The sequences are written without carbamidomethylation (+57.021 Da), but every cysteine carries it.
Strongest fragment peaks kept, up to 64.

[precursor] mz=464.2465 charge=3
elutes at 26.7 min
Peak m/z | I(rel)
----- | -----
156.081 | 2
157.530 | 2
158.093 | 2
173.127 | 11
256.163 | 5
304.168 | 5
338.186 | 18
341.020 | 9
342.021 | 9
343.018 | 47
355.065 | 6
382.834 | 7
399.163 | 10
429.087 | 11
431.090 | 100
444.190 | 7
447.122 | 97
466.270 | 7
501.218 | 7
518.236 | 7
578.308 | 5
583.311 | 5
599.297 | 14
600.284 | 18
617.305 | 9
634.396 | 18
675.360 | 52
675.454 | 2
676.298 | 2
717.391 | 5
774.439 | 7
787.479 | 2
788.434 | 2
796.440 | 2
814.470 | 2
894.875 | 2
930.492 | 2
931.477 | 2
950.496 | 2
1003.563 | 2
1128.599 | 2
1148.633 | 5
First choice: QNAFGVVPFFHK
Chance of being right: 90%
Chemical formula: C68H95N17O15
Monoisotopic mass: 1389.7194 Da
Matched intensity: 29%
Backbone bonds with an ion: 5 of 11
Order not fixed by the main ion series: Q1-N2, A3-G5, F9-K12
Annotated peaks:
ion	m/z
internal FGV	304.168
y5^2	338.186
b4-NH3	444.190
b5-NH3	501.218
b5	518.236
y4	578.308
b6-H2O	599.297
b6-NH3	600.284
b6	617.305
y5	675.360
y6	774.439
y10	1148.633

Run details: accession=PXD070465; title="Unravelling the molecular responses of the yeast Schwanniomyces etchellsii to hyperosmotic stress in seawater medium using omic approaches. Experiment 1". The sample: organism: Schwanniomyces etchellsii; strain: CECT 11406; material: yeast cells. Digest: trypsin. Acquired on TripleTOF 6600+.